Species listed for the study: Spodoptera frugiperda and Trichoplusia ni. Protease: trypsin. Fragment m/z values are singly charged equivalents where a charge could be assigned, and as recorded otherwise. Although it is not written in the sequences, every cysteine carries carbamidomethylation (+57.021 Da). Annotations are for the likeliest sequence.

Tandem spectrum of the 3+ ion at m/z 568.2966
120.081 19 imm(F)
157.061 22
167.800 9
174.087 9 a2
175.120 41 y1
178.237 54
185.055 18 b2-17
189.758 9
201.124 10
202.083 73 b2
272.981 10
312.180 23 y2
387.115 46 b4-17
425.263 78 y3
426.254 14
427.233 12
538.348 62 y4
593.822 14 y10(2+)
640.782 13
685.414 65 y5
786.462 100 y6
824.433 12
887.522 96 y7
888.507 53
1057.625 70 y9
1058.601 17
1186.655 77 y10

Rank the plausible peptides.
{"SNSDIEGLTTFIIHR": "99%"}

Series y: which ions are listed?
y1, y2, y3, y4, y5, y6, y7, y9 and y10.